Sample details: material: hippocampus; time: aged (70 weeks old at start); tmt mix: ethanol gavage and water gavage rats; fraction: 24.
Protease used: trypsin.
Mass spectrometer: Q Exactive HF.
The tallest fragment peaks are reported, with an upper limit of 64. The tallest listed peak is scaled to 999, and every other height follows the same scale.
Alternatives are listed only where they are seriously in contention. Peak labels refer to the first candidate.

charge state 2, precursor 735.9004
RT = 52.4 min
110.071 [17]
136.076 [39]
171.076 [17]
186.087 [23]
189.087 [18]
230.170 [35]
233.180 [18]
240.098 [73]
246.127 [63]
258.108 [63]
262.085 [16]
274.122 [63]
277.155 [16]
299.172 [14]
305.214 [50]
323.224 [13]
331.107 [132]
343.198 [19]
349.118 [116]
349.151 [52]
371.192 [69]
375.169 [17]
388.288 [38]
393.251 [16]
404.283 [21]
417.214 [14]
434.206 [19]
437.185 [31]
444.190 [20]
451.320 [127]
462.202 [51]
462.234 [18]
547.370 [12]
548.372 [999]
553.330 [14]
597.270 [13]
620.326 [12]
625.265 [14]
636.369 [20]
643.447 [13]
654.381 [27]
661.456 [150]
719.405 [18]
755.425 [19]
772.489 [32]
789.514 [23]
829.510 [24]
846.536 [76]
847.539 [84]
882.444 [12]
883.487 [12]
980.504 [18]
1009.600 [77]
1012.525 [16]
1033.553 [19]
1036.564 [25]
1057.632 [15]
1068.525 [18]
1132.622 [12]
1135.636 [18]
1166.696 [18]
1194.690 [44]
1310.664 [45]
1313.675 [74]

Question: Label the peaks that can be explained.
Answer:
* 451.320 = y1
* 548.372 = y2
* 661.456 = y3
* 789.514 = y4
* 846.536 = y5
* 1009.600 = y6
* 189.087 = b2
* 349.118 = b3
* 462.202 = b4
* 625.265 = b5
* 643.447 = y3-18
* 772.489 = y4-17
* 829.510 = y5-17
* 553.330 = y7-17^2
* 171.076 = b2-18
* 331.107 = b3-18
* 444.190 = b4-18
* 434.206 = a4
* 597.270 = a5
* 186.087 = internal-GQ
* 246.127 = internal-C[Carbamidomethyl]L-28
* 262.085 = internal-TC[Carbamidomethyl]
* 274.122 = internal-C[Carbamidomethyl]L
* 277.155 = internal-LY
* 299.172 = internal-GQL
* 349.151 = internal-YGQ
* 375.169 = internal-TC[Carbamidomethyl]L
* 437.185 = internal-C[Carbamidomethyl]LY
* 462.234 = internal-LYGQ
* 136.076 = imm(Y)
* 305.214 = whole tag

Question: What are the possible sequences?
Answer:
#1 STC[Carbamidomethyl]LYGQLPK[TMTpro] - almost certain

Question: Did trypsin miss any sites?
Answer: Missed cleavages: none.

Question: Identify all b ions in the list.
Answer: b2, b3, b4 and b5.

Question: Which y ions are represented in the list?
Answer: y1, y2, y3, y4, y5 and y6.